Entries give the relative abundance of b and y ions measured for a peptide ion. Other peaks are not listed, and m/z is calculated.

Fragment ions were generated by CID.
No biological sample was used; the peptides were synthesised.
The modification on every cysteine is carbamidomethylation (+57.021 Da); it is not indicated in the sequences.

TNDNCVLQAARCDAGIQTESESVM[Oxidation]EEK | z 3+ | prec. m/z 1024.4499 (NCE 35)
331.125	1	b_3
405.198	4	y_3
445.168	3	b_4
552.233	16	y_4
605.198	3	b_5
651.302	10	y_5
656.782	3	y_11++
702.311	5	b_12++
704.267	4	b_6
713.324	4	y_12++
738.334	28	y_6
741.835	5	y_13++
759.825	12	b_13++
777.354	8	y_14++
795.343	14	b_14++
817.351	5	b_7
823.854	17	b_15++
834.867	3	y_15++
867.376	24	y_7
880.396	31	b_16++
914.882	6	y_16++
944.425	42	b_17++
945.409	18	b_8
954.408	47	y_8
992.933	44	y_17++
994.949	29	b_18++
1016.447	4	b_9
1028.452	2	y_18++
1059.471	19	b_19++
1063.970	37	y_19++
1083.451	30	y_9
1087.484	10	b_10
1102.987	6	b_20++
1127.999	26	y_20++
1167.508	21	b_21++
1184.499	100	y_10
1211.024	3	b_22++
1234.076	14	y_22++
1243.585	13	b_11
1260.558	17	b_23++
1312.557	66	y_11
1314.091	44	y_23++
1334.076	2	b_24++
1371.112	13	y_24++
1398.597	8	b_25++
1403.615	2	b_12
1425.641	5	y_12
1428.626	19	y_25++
1463.118	5	b_26++
1482.663	23	y_13
1485.647	2	y_26++
1518.642	8	b_13
1553.700	7	y_14
1589.679	9	b_14
1646.701	4	b_15
1759.785	15	b_16

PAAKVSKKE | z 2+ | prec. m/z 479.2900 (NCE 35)
169.097	7	b_2
240.134	10	b_3
276.155	15	y_2
341.716	3	b_7++
368.229	11	b_4
395.245	13	y_7++
404.250	3	y_3
405.763	100	b_8++
430.764	8	y_8++
467.298	15	b_5
491.282	8	y_4
554.330	6	b_6
590.351	17	y_5
682.425	24	b_7
718.446	7	y_6
789.483	15	y_7
810.520	3	b_8
860.520	4	y_8

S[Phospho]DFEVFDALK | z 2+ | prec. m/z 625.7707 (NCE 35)
260.197	7	y_2
283.033	3	b_2
297.168	2	y_5++
331.234	8	y_3
346.703	2	y_6++
411.224	5	y_7++
430.101	22	b_3
446.261	16	y_4
484.758	10	y_8++
542.271	10	y_9++
559.144	28	b_4
593.329	100	y_5
658.212	23	b_5
692.398	36	y_6
805.280	9	b_6
821.440	26	y_7
920.307	3	b_7
968.509	7	y_8
991.344	4	b_8
1104.429	7	b_9

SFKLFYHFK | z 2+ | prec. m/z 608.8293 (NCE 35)
235.108	3	b_2
294.181	13	y_2
363.203	8	b_3
427.732	1	y_6++
431.240	12	y_3
462.242	8	b_7++
476.287	43	b_4
491.779	95	y_7++
535.777	16	b_8++
565.313	13	y_8++
594.303	34	y_4
623.355	15	b_5
741.372	92	y_5
786.419	11	b_6
854.456	100	y_6
923.477	29	b_7
982.551	22	y_7
1070.546	23	b_8

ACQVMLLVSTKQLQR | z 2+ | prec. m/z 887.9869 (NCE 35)
303.178	4	y_2
360.134	8	b_3
416.262	6	y_3
430.751	5	y_7++
459.202	9	b_4
544.320	22	y_4
590.242	10	b_5
593.369	3	y_10++
616.331	4	b_11++
658.890	9	y_11++
672.415	16	y_5
680.360	3	b_12++
703.327	47	b_6
708.424	5	y_12++
772.453	16	y_13++
773.463	25	y_6
816.411	27	b_7
852.468	10	y_14++
860.495	100	y_7
915.479	13	b_8
959.563	65	y_8
1002.511	4	b_9
1072.647	59	y_9
1103.559	3	b_10
1185.731	33	y_10
1316.772	29	y_11
1359.712	5	b_12
1415.840	5	y_12
1472.796	3	b_13
1543.899	1	y_13
1600.855	9	b_14

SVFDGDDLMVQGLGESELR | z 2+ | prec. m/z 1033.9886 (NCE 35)
417.246	6	y_3
449.203	2	b_4
504.278	18	y_4
621.251	5	b_6
633.320	10	y_5
690.342	80	y_6
723.867	8	y_13++
736.278	5	b_7
803.426	14	y_7
809.891	1	y_15++
849.362	16	b_8
860.447	89	y_8
867.404	6	y_16++
940.938	41	y_17++
980.403	21	b_9
988.506	100	y_9
990.473	4	y_18++
1079.471	25	b_10
1087.574	69	y_10
1207.530	24	b_11
1218.615	44	y_11
1264.551	8	b_12
1331.699	16	y_12
1377.635	31	b_13
1434.657	3	b_14
1446.726	10	y_13
1561.753	3	y_14
1563.700	12	b_15
1618.774	7	y_15
1650.732	4	b_16
1733.801	4	y_16
1779.774	5	b_17
1892.858	9	b_18

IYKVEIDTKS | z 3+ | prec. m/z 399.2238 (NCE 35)
277.155	5	b_2
282.155	3	y_5++
317.184	3	b_5++
335.193	12	y_3
373.726	3	b_6++
431.239	7	b_7++
450.219	8	y_4
460.258	38	y_8++
541.790	100	y_9++
545.811	2	b_9++
563.304	3	y_5
633.361	4	b_5
791.415	2	y_7

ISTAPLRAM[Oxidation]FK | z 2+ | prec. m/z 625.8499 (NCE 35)
201.123	3	b_2
294.181	8	y_2
302.171	3	b_3
373.208	3	b_4
439.749	23	y_7++
441.217	3	y_3
475.268	22	y_8++
512.254	7	y_4
525.792	50	y_9++
552.797	2	b_10++
569.308	57	y_10++
583.345	2	b_6
668.355	6	y_5
739.446	8	b_7
781.439	5	y_6
810.483	4	b_8
878.492	100	y_7
949.529	14	y_8
957.519	15	b_9
1050.576	13	y_9
1104.587	10	b_10
1137.609	6	y_10

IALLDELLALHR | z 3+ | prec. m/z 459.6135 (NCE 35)
156.593	4	y_2++
185.128	6	b_2
298.213	2	b_3
312.178	2	y_2
425.262	2	y_3
426.259	2	y_7++
483.772	5	y_8++
496.299	2	y_4
540.314	14	y_9++
596.856	100	y_10++
609.383	1	y_5
632.375	19	y_11++

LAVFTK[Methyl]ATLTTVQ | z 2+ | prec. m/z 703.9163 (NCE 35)
246.145	13	y_2
284.197	4	b_3
347.193	19	y_3
431.265	1	b_4
448.240	44	y_4
480.300	1	b_9++
530.824	2	b_10++
532.313	3	b_5
561.324	17	y_5
562.322	5	y_10++
581.348	13	b_11++
611.856	4	y_11++
630.882	26	b_12++
662.372	12	y_6
674.424	15	b_6
733.409	6	y_7
745.461	13	b_7
846.508	26	b_8
875.520	3	y_8
959.592	80	b_9
976.567	5	y_9
1060.640	61	b_10
1123.636	5	y_10
1161.688	29	b_11
1260.756	100	b_12

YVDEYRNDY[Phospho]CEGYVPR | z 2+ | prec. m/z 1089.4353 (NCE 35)
371.240	19	y_3
378.166	2	b_3
534.303	6	y_4
591.325	62	y_5
670.272	1	b_5
720.367	10	y_6
754.803	14	y_11++
822.787	3	b_12++
826.373	24	b_6
836.335	64	y_12++
880.398	12	y_7
900.856	59	y_13++
904.319	2	b_13++
940.416	17	b_7
958.369	48	y_14++
1002.380	2	b_15++
1007.904	4	y_15++
1055.443	100	b_8
1123.428	89	y_8
1238.455	19	y_9
1298.473	7	b_9
1352.498	29	y_10
1458.503	3	b_10
1508.599	4	y_11
1587.546	27	b_11
1644.567	5	b_12
1671.662	1	y_12
1807.631	18	b_13
1906.699	38	b_14

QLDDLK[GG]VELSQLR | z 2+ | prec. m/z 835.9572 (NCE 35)
288.203	4	y_2
416.262	7	y_3
472.204	2	b_4
503.294	30	y_4
543.817	4	y_8++
585.288	4	b_5
600.359	9	y_9++
616.378	21	y_5
657.872	6	y_10++
715.386	9	y_11++
745.420	45	y_6
771.928	4	y_12++
827.426	100	b_6
844.489	39	y_7
926.494	5	b_7
1055.537	2	b_8
1086.627	18	y_8
1168.621	3	b_9
1199.711	5	y_9
1255.653	1	b_10
1314.738	2	y_10
1429.765	3	y_11
1496.796	1	b_12

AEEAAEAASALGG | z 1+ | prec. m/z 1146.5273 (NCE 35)
601.246	1	b_6
672.284	6	b_7
675.331	1	y_8
743.321	15	b_8
830.353	10	b_9
901.390	29	b_10
1014.474	100	b_11
1071.495	49	b_12

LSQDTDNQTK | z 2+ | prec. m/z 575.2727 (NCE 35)
201.123	9	b_2
248.160	9	y_2
329.182	6	b_3
376.219	9	y_3
444.209	21	b_4
475.215	100	y_8++
490.262	36	y_4
518.731	30	y_9++
545.257	18	b_5
605.289	24	y_5
660.284	18	b_6
706.337	39	y_6
774.326	6	b_7
821.364	82	y_7
902.385	6	b_8
949.422	27	y_8
1003.433	9	b_9
1036.454	15	y_9